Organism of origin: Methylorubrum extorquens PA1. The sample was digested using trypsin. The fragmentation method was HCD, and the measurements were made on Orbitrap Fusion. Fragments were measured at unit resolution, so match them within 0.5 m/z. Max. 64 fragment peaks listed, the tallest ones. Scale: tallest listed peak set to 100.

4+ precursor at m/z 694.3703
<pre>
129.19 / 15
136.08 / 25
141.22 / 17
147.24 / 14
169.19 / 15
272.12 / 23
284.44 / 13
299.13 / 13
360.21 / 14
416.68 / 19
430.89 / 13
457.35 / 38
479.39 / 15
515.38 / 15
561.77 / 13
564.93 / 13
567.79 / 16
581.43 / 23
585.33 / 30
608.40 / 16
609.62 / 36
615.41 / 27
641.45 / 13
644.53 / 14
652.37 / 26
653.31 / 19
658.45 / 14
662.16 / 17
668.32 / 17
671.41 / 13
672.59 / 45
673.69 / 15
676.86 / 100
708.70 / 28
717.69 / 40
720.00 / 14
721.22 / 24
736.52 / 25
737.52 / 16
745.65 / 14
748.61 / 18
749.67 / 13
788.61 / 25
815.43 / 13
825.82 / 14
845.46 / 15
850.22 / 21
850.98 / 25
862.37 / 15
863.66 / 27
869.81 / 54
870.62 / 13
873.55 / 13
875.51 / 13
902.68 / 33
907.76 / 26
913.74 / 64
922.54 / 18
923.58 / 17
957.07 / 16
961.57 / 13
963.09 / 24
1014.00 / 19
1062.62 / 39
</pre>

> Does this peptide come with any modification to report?
Modifications to report: none.

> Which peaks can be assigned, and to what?
| m/z | ion |
|---|---|
| 272.12 | y2 +PR |
| 457.35 | y4 +GK |
| 585.33 | y5 +Q |
| 862.37 | y7 +NY |
| 961.57 | y8 +V |
| 717.69 | y12(2+) |
| 913.74 | y16(2+) |
| 609.62 | y16(3+) |
| 963.09 | y17(2+) +V |
| 869.81 | y24(3+) |
| 169.19 | b2 +AP |
| 515.38 | b6 |
| 652.37 | b7 +H |
| 671.41 | b14(2+) |
| 720.00 | b15(2+) +P |
| 850.98 | b17(2+) +YV |
| 907.76 | b18(2+) +L |
| 957.07 | b19(2+) +V |
| 1014.00 | b20(2+) or y18(2+) |
| 136.08 | Y immonium |

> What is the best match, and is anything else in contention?
- APGAFAHPTVPSAHPYVLVNYQGKPR: near certain

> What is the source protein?
M3 family oligoendopeptidase (KEC54_15475, A0AAX3W9E2), residues 384 to 409 (other genes whose proteins hold it: 2).

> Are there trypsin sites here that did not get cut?
None were missed.

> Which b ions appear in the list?
b2, b6, b7, b14, b15, b17, b18 and b19.